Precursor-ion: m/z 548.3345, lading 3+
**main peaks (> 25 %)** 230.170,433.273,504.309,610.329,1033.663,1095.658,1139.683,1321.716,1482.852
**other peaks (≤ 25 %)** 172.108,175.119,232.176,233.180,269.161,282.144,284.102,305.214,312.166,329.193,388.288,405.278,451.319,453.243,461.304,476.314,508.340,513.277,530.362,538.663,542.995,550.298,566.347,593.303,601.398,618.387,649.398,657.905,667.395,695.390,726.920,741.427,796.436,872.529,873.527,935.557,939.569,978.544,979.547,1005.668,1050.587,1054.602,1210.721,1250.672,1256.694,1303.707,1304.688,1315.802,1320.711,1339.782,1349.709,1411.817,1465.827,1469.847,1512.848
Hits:
1) [TMTpro]-QAPK[TMTpro]PPSPGR - high, 99%
PTMs: a TMTpro tag on the N-terminus and a TMTpro tag on K4
Formula: C61[13C]14H125N17[15N]4O19
From protein: ABI family member 3 binding protein (Abi3bp, A0A338P6S8)
Location: 1234-1243
Species: Mus musculus
Residues the ladder does not order: P3-K4, P6-S7, P8-G9
Peak identities: 175.119 is y1; 282.144 is int PPS; 305.214 is intact tag; 312.166 is y3-17; 329.193 is y3; 405.278 is a1; 433.273 is b1; 476.314 is a2; 504.309 is b2; 513.277 is y5; 593.303 is y6-17; 601.398 is int APK[TMTpro]; 610.329 is y6; 657.905 is b7^2; 1005.668 is a4; 1033.663 is b4; 1139.683 is y8; 1210.721 is y9

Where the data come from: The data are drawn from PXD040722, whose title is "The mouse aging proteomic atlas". The origin of the sample is Mus musculus. Experimental condition: strain: C57BL/6J; genotype: wild type; mixed in run: ages 6, 15, 24 and 30 months. The sample was digested using trypsin. The measurements were made on Orbitrap Fusion Lumos.